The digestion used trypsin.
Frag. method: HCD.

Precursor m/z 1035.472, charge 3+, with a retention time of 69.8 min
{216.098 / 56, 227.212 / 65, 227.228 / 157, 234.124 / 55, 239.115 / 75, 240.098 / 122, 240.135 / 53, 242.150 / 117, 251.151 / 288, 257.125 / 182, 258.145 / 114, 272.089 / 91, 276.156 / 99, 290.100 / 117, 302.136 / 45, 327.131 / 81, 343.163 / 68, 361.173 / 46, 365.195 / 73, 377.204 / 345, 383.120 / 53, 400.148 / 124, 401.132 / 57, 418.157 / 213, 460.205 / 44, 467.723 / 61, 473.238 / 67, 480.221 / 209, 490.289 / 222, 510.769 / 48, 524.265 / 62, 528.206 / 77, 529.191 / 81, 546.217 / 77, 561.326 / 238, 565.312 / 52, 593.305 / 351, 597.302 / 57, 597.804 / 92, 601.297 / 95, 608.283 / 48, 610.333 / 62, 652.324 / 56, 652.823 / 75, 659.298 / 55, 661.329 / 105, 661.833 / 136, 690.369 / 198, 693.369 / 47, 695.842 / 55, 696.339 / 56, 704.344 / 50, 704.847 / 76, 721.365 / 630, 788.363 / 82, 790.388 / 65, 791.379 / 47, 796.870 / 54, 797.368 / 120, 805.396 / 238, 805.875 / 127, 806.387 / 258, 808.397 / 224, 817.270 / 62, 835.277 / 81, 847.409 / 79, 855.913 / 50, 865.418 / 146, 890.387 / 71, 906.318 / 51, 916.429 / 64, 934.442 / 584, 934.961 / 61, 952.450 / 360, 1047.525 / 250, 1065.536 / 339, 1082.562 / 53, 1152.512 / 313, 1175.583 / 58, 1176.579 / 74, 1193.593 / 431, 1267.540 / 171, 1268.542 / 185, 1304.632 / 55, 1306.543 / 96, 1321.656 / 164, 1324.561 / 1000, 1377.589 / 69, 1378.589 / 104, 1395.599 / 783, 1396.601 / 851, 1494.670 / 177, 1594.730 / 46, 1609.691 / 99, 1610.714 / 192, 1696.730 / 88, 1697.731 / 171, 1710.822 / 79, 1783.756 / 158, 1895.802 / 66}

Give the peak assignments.
276.156  y2
377.204  y3
490.289  y4
561.326  y5
690.369  y6
805.396  y7
934.442  y8
467.723  y8^2
1152.512  y10
1267.540  y11
1324.561  y12
1395.599  y13
1494.670  y14
1609.691  y15
1696.730  y16
1783.756  y17
251.151  b2
365.195  b3
480.221  b4
593.305  b5
721.365  b6
808.397  b7
865.418  b8
952.450  b9
1065.536  b10
1193.593  b11
597.302  b11^2
1321.656  b12
661.329  b12^2
704.847  b13^2
805.875  b15^2
258.145  y2-18
788.363  y7-17
916.429  y8-18
1306.543  y12-18
1377.589  y13-18
704.344  b6-17
790.388  b7-18
847.409  b8-18
1047.525  b10-18
524.265  b10-18^2
1175.583  b11-18
1304.632  b12-17
652.324  b12-18^2
652.823  b12-17^2
695.842  b13-18^2
696.339  b13-17^2
796.870  b15-18^2
797.368  b15-17^2
565.312  a5
693.369  a6
216.098  internal QS
242.150  internal LQ
257.125  internal QQ
272.089  internal SSD-18
290.100  internal SSD
302.136  internal SDV
343.163  internal NDL
418.157  internal QSSD
661.833  b12^2+i
1176.579  b11-18+i
1268.542  y11+i
1378.589  y13-18+i
1396.601  y13+i
1697.731  y16+i

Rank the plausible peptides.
{"LHNDLQSGSLQQSSDVAGDSMEDEALTEK": "99%"}

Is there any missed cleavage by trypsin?
No missed cleavages.